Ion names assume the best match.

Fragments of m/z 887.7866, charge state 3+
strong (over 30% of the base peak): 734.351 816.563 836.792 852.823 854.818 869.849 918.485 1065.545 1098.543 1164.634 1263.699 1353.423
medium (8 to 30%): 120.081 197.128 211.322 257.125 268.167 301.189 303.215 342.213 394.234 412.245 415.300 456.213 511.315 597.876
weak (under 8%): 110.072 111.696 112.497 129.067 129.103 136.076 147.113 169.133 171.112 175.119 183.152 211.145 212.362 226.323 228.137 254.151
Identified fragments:
ion	m/z
imm F	120.081
b2	129.067
y1	175.119
b4	257.125
int(GLP)	268.167
y2	303.215
int(PTEQ)	456.213
y8	918.485
y9	1065.545
y10	1164.634
What it could be:
  GAAGLPTEQLADLMEVFALC[+57.0215]VGDKR, probability 0.90
Modifications: carbamidomethylation on C20 | Bond coverage: 7 of 24 | Observed mass: 2660.338 Da

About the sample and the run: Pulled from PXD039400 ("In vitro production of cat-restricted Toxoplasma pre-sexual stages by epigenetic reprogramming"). Organisms in this study: Homo sapiens and Toxoplasma gondii RH. Sample conditions: strain: RH AP2XII-1 mAID / AP2XI-2 mAID; material: infected human foreskin fibroblast cells; genotype: AP2XII-1 and AP2XI-2 conditional double knockdown (auxin-inducible degron); treatment: indole-3-acetic acid (AP2 depletion); time: 48 h; medium: DMEM with 10% fetal bovine serum. Proteolysis: trypsin. What were the spectra measured on? Q Exactive HF.